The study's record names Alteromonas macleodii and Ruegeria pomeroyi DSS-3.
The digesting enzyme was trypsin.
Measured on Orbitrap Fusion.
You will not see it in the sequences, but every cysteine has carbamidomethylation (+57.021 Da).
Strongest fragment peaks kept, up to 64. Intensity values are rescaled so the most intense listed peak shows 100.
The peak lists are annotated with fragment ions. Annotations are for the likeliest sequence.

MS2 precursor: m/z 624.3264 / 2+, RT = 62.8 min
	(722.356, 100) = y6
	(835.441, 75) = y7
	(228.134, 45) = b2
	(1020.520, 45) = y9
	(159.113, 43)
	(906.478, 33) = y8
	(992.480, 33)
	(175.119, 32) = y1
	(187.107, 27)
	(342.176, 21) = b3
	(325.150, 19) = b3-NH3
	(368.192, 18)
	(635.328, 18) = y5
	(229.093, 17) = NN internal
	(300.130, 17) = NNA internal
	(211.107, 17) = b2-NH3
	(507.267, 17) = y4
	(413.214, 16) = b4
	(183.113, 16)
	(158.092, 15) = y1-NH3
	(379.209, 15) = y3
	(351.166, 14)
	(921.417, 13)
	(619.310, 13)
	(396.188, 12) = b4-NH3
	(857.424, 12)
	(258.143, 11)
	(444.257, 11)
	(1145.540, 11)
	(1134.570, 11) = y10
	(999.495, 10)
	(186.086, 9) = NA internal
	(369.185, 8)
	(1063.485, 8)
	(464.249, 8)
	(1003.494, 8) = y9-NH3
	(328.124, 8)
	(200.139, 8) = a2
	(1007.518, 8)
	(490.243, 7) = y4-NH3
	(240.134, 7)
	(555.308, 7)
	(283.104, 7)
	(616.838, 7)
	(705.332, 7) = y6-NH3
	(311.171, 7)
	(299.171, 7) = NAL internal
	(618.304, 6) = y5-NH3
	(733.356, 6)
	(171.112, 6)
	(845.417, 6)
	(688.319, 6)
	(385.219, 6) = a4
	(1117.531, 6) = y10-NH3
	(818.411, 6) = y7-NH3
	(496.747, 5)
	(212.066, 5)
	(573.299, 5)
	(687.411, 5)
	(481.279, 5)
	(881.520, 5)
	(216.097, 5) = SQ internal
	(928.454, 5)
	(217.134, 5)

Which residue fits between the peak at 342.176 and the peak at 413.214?
The residue matching the gap of 71.038 is alanine (A), residue mass 71.037.

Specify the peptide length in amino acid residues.
Residue count: 11.

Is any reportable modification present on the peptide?
Nope.

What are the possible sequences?
LNNALSQQGFR
ID confidence: 99%
Probable second peptide in the scan: SVAAGMNPM(+15.99)DLK, charge 2, m/z 625.30; its peaks: b2 187.107, b3 258.143, y5 619.310, y6 733.356, y8 921.417, y10 1063.485